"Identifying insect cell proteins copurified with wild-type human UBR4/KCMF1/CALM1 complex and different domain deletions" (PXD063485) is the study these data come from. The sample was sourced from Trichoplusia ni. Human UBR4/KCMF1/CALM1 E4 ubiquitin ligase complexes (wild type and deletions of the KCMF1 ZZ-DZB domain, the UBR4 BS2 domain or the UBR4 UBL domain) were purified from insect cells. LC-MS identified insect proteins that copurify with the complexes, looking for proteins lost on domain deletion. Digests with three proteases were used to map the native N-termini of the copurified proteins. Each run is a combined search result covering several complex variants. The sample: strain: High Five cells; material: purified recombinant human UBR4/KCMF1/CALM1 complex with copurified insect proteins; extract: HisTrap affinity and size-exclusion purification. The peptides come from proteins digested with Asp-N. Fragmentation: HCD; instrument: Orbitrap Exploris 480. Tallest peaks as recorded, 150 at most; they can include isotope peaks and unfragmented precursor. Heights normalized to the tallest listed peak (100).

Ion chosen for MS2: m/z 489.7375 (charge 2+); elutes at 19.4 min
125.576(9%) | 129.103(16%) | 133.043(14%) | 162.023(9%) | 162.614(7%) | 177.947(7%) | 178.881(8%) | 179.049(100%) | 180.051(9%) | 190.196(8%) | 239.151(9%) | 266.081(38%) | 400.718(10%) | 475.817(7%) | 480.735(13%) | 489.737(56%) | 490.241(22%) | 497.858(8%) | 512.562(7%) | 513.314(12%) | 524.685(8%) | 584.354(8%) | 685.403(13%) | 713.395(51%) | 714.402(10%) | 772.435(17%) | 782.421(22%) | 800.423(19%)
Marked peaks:
179.049	y1 +C(cam)
266.081	y2 +S
513.314	b4
584.354	b5 +A
713.395	b6 +E
800.423	b7 +S
400.718	b7(2+)
239.151	b2-NH3
782.421	b7-H2O
685.403	a6
772.435	a7
480.735	parent-H2O(2+)
489.737	parent(2+)
133.043	imm. C(cam)
180.051	y1 isotope
490.241	parent(2+) isotope
714.402	b6 isotope
Possible peptides:
- VRKEAESC(cam) (very strong)
Modified residues: carbamidomethylation on C8
Calculated mass: 977.4600 Da
Organism: Trichoplusia ni
Precursor neutral mass: 977.460 Da